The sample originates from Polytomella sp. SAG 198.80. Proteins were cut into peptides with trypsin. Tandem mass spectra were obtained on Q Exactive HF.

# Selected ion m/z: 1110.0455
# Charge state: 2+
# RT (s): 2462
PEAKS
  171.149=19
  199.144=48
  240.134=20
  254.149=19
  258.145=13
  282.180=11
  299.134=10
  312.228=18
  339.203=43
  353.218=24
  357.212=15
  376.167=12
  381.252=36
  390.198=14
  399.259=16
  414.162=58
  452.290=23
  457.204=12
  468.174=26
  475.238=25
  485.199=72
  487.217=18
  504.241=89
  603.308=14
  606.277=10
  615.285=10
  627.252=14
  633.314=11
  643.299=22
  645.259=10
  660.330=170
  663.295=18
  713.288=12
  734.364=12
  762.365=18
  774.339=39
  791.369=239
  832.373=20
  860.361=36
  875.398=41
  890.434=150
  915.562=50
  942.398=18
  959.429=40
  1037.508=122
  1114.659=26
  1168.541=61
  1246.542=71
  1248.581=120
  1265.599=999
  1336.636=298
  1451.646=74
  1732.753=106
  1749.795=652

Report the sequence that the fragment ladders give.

The neutral mass of the precursor (m/z 1110.0455, 2+) is 2218.076 Da.

Start at 19.018 (water plus a proton) and follow the y series from the C-terminus:
y 390.198: +371.180 = an unresolved gap
y 504.241: +114.043 = N
y 603.308: +99.067 = V
y 660.330: +57.022 = G
y 791.369: +131.039 = M
y 890.434: +99.065 = V
y 1037.508: +147.074 = F
y 1168.541: +131.033 = M
y 1265.599: +97.058 = P
y 1336.636: +71.037 = A
y 1749.795: +413.159 = an unresolved gap
Step from the last y ion to MH+: 469.29 = an unresolved gap

Here is the b series, read from the N-terminus and starting from a proton (1.007):
b2 199.144: +198.137 = possibly V + V
b3 312.228: +113.084 = L/I
b4 399.259: +87.031 = S

Across the two ladders, b 399.259 to the complement of y 1749.795: 71.04 = A

These singly charged ions give only part of the sequence: <198.137>LSA<413.159>APMFVMGVN<371.180>. I and L are not distinguished.

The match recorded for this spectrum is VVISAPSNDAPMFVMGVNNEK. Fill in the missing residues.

VV accounts for the 198.137 gap (calc. 198.137).
PSND accounts for the 413.159 gap (calc. 413.155).
NEK accounts for the 371.180 gap (calc. 371.180).
The whole peptide comes to 2218.076 Da, against 2218.076 measured.

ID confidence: almost certain
Interpreted peaks: y11 (1265.599); y16 (1749.795); y12 (1336.636); y7 (791.369); y6 (660.330); y8 (890.434); y9 (1037.508); y11-NH3 (1248.581); y16-NH3 (1732.753); y4 (504.241); int(PSNDA) (485.199); y10 (1168.541); int(PSND) (414.162); b2 (199.144); y16^2+ (875.398); y7-NH3 (774.339); b4-H2O (381.252); int(PMFV) (475.238); b5-H2O (452.290); y6-NH3 (643.299); a2 (171.149); int(PMFVMG) (663.295); b3 (312.228); y4-NH3 (487.217); b4 (399.259); y5 (603.308); y3 (390.198); y2-H2O (258.145); int(PMF) (376.167); int(VNNE) (457.204); int(PSN) (299.134); int(PMFVM) (606.277)